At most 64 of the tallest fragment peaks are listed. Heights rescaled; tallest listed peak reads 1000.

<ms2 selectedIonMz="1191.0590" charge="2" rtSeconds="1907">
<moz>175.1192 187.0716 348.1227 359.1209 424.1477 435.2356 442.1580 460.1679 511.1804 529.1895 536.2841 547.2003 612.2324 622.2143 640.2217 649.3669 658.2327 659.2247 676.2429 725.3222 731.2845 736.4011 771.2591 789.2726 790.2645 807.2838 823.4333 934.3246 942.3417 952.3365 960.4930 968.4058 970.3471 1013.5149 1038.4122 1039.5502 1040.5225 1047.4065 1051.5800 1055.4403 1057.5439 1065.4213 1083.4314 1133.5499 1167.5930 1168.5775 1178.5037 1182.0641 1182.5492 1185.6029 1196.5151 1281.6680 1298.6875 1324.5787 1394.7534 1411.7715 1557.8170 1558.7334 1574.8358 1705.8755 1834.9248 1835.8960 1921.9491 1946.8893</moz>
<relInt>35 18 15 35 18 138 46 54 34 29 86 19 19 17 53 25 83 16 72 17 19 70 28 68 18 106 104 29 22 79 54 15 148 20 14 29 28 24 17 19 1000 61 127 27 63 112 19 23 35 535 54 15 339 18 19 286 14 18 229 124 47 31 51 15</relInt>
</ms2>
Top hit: N[Deamidated]GGETSEMYLIQPHSSITPYR
Probability: 99%
Mods: deamidation on N1
Precursor mass error: +1.2 ppm
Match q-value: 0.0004
Peak labels: 175.12 y1; 435.24 y3; 536.28 y4; 649.37 y5; 736.40 y6; 823.43 y7; 960.49 y8; 1057.54 y9; 1185.60 y10; 1298.69 y11; 1411.77 y12; 1574.84 y13; 1705.88 y14; 1834.92 y15; 1921.95 y16; 1133.55 y20^2+; 359.12 b4; 460.17 b5; 547.20 b6; 676.24 b7; 807.28 b8; 970.35 b9; 1083.43 b10; 1196.52 b11; 1324.58 b12; 1946.89 b18; 1040.52 y9-NH3; 1167.59 y10-H2O; 1168.58 y10-NH3; 1281.67 y11-NH3; 1394.75 y12-NH3; 1557.82 y13-NH3; 442.16 b5-H2O; 529.19 b6-H2O; 658.23 b7-H2O; 789.27 b8-H2O; 790.26 b8-NH3; 952.34 b9-H2O; 1065.42 b10-H2O; 1178.50 b11-H2O; 1055.44 a10; 1182.06 precursor-H2O^2+; 1182.55 precursor-NH3^2+; 187.07 internal GE; 348.12 internal SEM

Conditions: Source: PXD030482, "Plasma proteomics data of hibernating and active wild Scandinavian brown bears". Taxon: Ursus arctos arctos. Recorded for this sample: material: blood plasma (EDTA); extract: 50K MWCO filter permeate. For digestion, trypsin was used. Instrument = Q Exactive HF; fragmentation = HCD.